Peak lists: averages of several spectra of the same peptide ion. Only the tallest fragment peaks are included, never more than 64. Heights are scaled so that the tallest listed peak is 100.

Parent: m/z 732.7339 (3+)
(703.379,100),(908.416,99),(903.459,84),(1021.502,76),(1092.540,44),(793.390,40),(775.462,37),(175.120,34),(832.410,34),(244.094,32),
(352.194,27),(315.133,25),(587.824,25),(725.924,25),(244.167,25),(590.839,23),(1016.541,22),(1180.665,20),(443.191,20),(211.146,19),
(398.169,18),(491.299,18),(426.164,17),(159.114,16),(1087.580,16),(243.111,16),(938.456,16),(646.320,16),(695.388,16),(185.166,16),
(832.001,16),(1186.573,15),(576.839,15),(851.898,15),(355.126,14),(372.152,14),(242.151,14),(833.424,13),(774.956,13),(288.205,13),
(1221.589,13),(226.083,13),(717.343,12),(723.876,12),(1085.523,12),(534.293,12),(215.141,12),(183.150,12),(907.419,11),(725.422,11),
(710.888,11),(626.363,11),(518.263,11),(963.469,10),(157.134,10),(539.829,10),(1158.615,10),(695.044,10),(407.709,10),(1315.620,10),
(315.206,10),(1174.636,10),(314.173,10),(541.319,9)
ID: IPELNKETLAAIAEPDSTKR - 0.99
Molecular formula: C95H162N26O33 | Monoisotopic mass: 2195.1798 Da | Share of listed intensity explained: 35%
Assigned peaks:
(703.379,100) (y6),(908.416,99) (?),(903.459,84) (y8),(1021.502,76) (?),(1092.540,44) (?),(793.390,40) (?),(775.462,37) (?),(175.120,34) (y1),(832.410,34) (y7),(244.094,32) (?),
(352.194,27) (y6 2+),(315.133,25) (?),(587.824,25) (?),(725.924,25) (?),(244.167,25) (?),(590.839,23) (b11 2+),(1016.541,22) (y9),(1180.665,20) (b11),(443.191,20) (?),(211.146,19) (b2),
(398.169,18) (?),(491.299,18) (y4),(426.164,17) (?),(159.114,16) (?),(1087.580,16) (y10),(243.111,16) (?),(938.456,16) (?),(646.320,16) (?),(695.388,16) (y19 3+ isotope),(185.166,16) (?),
(832.001,16) (?),(1186.573,15) (?),(576.839,15) (?),(851.898,15) (?),(355.126,14) (?),(372.152,14) (?),(242.151,14) (?),(833.424,13) (y7 isotope),(774.956,13) (?),(288.205,13) (?),
(1221.589,13) (?),(226.083,13) (?),(717.343,12) (?),(723.876,12) (?),(1085.523,12) (?),(534.293,12) (?),(215.141,12) (?),(183.150,12) (a2),(907.419,11) (?),(725.422,11) (?),
(710.888,11) (?),(626.363,11) (?),(518.263,11) (?),(963.469,10) (?),(157.134,10) (?),(539.829,10) (?),(1158.615,10) (y11),(695.044,10) (y19 3+),(407.709,10) (y7-H2O 2+),(1315.620,10) (?),
(315.206,10) (?),(1174.636,10) (?),(314.173,10) (int. IAE),(541.319,9) (?)

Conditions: Sample from Escherichia coli. Fragmented using HCD.